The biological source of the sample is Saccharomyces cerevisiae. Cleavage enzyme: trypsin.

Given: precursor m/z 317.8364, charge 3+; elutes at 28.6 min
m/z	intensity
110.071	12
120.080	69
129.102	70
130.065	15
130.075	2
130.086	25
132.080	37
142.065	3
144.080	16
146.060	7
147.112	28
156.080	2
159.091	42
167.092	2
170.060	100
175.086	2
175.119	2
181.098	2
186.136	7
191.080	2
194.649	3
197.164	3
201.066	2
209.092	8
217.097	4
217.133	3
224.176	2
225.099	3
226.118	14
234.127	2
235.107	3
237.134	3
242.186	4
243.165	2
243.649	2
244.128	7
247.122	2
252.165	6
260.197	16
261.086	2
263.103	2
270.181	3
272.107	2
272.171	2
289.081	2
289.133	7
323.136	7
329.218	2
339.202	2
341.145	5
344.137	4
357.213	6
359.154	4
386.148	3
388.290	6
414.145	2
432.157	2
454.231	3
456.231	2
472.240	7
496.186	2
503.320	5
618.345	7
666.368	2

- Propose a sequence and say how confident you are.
  WFDDKIK [99%]

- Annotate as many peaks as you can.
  {"120.080": "imm(F)", "129.102": "y1-H2O", "130.086": "y1-NH3", "147.112": "y1", "159.091": "imm(W)", "186.136": "y3-NH3(2+)", "194.649": "y3(2+)", "242.186": "y2-H2O", "243.649": "y4-NH3(2+)", "252.165": "y4(2+)", "260.197": "y2", "357.213": "internal DKI", "359.154": "internal DDK", "388.290": "y3", "472.240": "internal DDKI", "503.320": "y4", "618.345": "y5"}

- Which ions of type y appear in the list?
  y1, y2, y3, y4 and y5.

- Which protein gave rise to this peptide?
  Putative proline--tRNA ligase YHR020W (YHR020W, P38708), residues 234 to 240.

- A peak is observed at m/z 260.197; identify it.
  The peak at m/z 260.197 belongs to y2, i.e. the last 2 residues (IK), charge 1+.

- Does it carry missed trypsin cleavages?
  1 left uncut: after K5.